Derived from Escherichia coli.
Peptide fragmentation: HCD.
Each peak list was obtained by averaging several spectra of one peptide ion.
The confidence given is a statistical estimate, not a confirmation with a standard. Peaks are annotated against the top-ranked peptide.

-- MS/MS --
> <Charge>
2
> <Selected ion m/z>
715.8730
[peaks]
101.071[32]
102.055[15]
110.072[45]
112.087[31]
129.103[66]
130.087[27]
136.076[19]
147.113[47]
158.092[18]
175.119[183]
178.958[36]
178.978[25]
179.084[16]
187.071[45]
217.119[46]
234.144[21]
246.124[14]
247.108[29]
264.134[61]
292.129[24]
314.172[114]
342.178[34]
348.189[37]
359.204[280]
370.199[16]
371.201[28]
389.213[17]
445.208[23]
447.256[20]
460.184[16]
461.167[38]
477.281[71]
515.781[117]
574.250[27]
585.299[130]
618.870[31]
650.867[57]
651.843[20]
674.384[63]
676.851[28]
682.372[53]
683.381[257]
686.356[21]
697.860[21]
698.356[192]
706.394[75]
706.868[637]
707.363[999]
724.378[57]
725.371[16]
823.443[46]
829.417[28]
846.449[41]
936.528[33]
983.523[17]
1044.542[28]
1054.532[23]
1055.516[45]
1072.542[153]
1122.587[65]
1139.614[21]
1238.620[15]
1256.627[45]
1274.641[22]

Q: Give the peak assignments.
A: {"y1 +R": 175.119, "y3 +PS": 359.204, "y5 +PE": 585.299, "y6^2 +R": 371.201, "y8^2 +LV": 477.281, "y10 +GE": 1139.614, "y11^2 +Y": 651.843, "b2 +QY": 292.129, "b7": 846.449, "b9 +PE": 1072.542, "b11 +PS": 1256.627, "y1-NH3": 158.092, "y3-NH3": 342.178, "y6-NH3": 724.378, "y7-NH3": 823.443, "y8-NH3": 936.528, "y10-NH3": 1122.587, "b4-H2O": 460.184, "b4-NH3": 461.167, "b5-NH3": 574.250, "b7-NH3": 829.417, "b9-H2O": 1054.532, "b9-NH3": 1055.516, "b11-H2O": 1238.620, "a1": 101.071, "a2": 264.134, "a9": 1044.542, "parent-H2O^2": 706.868, "parent-NH3^2": 707.363, "GE internal": 187.071, "immonium E": 102.055, "immonium R-NH3": 112.087, "immonium Y": 136.076, "y6-NH3 iso1": 725.371}

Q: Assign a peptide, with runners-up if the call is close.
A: {"QYGELVRPEPSR": "99%"}